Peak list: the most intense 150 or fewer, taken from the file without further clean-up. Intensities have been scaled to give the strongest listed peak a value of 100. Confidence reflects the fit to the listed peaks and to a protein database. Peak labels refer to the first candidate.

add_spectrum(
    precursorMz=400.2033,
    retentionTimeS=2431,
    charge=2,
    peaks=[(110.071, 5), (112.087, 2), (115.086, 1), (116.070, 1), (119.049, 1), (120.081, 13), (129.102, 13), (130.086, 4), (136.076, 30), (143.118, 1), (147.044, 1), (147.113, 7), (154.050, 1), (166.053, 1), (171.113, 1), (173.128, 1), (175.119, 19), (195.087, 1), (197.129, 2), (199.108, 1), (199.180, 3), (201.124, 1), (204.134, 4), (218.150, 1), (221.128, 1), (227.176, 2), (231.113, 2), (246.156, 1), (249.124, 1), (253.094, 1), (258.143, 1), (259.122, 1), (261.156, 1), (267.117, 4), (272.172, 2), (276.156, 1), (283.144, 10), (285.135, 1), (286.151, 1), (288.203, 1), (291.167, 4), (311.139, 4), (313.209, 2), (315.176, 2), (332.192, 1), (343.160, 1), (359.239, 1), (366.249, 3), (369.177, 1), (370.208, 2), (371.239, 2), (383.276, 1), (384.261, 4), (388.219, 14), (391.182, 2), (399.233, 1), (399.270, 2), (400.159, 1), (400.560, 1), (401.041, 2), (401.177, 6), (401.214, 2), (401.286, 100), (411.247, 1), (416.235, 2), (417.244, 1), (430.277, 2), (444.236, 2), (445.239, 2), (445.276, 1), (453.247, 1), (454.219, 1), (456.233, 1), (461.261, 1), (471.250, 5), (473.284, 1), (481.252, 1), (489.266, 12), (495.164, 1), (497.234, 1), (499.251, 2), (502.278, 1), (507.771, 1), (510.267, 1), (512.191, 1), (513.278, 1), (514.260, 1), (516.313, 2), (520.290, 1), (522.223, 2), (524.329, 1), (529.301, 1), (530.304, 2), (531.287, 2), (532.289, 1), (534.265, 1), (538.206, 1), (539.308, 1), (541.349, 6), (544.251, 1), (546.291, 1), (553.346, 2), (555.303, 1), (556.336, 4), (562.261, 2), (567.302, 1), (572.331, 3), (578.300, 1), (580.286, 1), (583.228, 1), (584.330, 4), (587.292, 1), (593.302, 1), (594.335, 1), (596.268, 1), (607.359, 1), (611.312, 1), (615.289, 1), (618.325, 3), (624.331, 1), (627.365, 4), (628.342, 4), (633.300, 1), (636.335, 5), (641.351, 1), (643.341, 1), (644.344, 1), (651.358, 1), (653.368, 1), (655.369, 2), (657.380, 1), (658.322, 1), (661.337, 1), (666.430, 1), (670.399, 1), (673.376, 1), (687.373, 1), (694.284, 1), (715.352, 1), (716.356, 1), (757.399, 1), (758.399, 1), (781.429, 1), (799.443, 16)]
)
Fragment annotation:
- y1, 147.113
- y2, 204.134
- y3, 291.167
- y4, 388.219
- y5, 489.266
- y6, 636.335
- b2, 311.139
- b5, 596.268
- y1-H2O, 129.102
- y1-NH3, 130.086
- y4-H2O, 370.208
- y6-H2O, 618.325
- a2, 283.144
- int(TPSG), 343.160
- imm(F), 120.081
- imm(Y), 136.076
Candidate peptides:
1. YFTPSGK, confident, 99%
Mods: none; Formula: C38H54N8O11; Precursor error: +1.1 ppm; Backbone bonds with an ion: 6 of 6; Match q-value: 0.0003; Precursor neutral mass: 798.392 Da; Order not fixed by the main ion series: none

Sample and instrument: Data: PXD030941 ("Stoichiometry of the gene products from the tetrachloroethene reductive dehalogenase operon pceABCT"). Sonication lysis, ultracentrifugation into soluble and membrane fractions, RapiGest, reduction/alkylation, Trypsin/LysC digestion, C18 stage tip; nanoLC C18 150 min gradient on Orbitrap Exploris 480, DDA top10 HCD. Cleavage enzyme: trypsin. MS used: Orbitrap Exploris 480.